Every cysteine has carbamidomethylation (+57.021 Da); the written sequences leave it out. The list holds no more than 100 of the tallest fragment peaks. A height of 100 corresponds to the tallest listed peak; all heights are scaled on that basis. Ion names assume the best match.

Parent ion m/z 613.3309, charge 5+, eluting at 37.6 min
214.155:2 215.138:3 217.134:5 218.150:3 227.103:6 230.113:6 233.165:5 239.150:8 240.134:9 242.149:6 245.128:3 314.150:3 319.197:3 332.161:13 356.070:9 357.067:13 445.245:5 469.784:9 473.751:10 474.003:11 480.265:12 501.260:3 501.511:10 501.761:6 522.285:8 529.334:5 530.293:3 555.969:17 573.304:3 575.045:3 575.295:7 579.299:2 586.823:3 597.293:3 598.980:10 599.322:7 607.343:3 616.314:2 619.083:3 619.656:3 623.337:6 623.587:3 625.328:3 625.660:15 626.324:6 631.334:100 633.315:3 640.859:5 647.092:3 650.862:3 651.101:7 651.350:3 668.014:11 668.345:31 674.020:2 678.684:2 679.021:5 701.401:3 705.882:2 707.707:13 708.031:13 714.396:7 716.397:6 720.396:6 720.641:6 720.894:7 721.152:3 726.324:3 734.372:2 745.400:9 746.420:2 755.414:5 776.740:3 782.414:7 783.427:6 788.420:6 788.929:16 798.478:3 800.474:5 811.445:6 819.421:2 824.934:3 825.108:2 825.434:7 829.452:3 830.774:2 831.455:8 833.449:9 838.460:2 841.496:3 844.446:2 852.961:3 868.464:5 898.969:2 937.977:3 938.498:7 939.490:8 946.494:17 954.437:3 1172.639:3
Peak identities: 841.496 is y8; 469.784 is y9^2 +P; 640.859 is y12^2 +GRE; 714.396 is y13^2 +F; 522.285 is y14^3 +H; 833.449 is y15^2 +T; 555.969 is y15^3; 598.980 is y16^3 +E; 946.494 is y17^2 +P; 631.334 is y17^3; 674.020 is y18^3 +Q; 707.707 is y19^3 +T; 745.400 is y20^3 +L; 830.774 is y22^3 +KQ; 332.161 is b3 +SPF; 445.245 is b4 +L; 573.304 is b5 +Q; 701.401 is b6 +K; 829.452 is b7 +Q; 705.882 is y13-NH3^2; 824.934 is y15-NH3^2; 937.977 is y17-NH3^2; 1172.639 is y21-H2O^2; 314.150 is b3-H2O; 811.445 is b7-H2O; 240.134 is internal PAA
Interpretation: SPFLQKQLTQPETHFGREPAAAISRPR
Conf.: 99%
Also possible: none in contention
Chemical formula: C136H216N42O39; Mass error: -0.9 ppm; Cleavages seen: 15 of 26; From protein: Drebrin-like protein (DBNL, Q9UJU6); Position in protein: 283-309; Taxon: Homo sapiens

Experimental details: Taxonomy: Homo sapiens. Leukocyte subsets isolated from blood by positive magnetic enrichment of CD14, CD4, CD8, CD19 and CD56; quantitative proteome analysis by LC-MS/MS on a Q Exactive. The sample: clinical group: rheumatoid arthritis; material: CD14+ monocytes; method: LC-MS/MS Q Exactive. Cleaved with trypsin. How were the ions fragmented? By HCD.